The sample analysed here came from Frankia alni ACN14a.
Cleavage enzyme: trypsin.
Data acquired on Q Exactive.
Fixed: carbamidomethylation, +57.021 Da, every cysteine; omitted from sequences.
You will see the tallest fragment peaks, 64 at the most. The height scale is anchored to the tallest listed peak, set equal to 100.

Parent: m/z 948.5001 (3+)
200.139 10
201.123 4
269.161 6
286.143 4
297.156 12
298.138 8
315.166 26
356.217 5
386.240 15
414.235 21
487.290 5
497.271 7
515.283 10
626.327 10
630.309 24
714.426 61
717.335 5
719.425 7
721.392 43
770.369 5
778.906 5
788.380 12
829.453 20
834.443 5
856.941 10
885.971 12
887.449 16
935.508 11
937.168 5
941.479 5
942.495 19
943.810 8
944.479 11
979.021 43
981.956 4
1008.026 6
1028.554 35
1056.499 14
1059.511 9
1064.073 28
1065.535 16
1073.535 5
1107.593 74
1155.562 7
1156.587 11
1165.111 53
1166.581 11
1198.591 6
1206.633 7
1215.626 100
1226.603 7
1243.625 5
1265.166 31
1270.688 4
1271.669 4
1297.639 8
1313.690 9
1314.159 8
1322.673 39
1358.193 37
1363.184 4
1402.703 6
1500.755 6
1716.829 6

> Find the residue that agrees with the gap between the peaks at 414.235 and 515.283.
The two peaks differ by 101.048; this matches threonine (T), residue mass 101.048.

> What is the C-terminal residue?
It is arginine (R).

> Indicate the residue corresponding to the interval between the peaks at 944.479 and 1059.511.
The two peaks differ by 115.032; this matches aspartate (D), residue mass 115.027.

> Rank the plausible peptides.
KADVTDSAVSVTIDLIRDDDGAIGLGAR (99%)

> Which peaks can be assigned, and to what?
1107.593 = y22++ | 714.426 = y8+ | 1165.111 = y23++ | 979.021 = y19++ | 721.392 = y14++ | 1322.673 = y26++ | 1358.193 = y27++ | 1028.554 = y20++ | 1265.166 = y25++ | 1064.073 = y21++ | 315.166 = b3+ | 630.309 = b6+ | 414.235 = b4+ | 829.453 = y9+ | 942.495 = parent-H2O+++ | 887.449 = b9+ | 1065.535 = b20++ | 386.240 = a4+ | 788.380 = b8+ | 885.971 = y17++ | 297.156 = b3-H2O+ | 944.479 = y10+ | 935.508 = y18++ | 1156.587 = b12-H2O+ | 515.283 = b5+ | 200.139 = b2+ | 1059.511 = y11+ | 1314.159 = y26-NH3++ | 298.138 = b3-NH3+ | 1206.633 = y24-H2O++ | 497.271 = b5-H2O+ | 1402.703 = b14+ | 1198.591 = y12-NH3+ | 1008.026 = b19++ | 717.335 = b7+ | 778.906 = y15++ | 770.369 = b8-H2O+ | 487.290 = a5+ | 201.123 = internal-VT

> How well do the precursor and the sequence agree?
The theoretical m/z is 948.4964, which gives an error of +4.0 ppm.

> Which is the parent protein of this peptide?
Organic hydroperoxide resistance protein (Partial) (FRAAL0026, Q0RUN0), residues 45 to 72.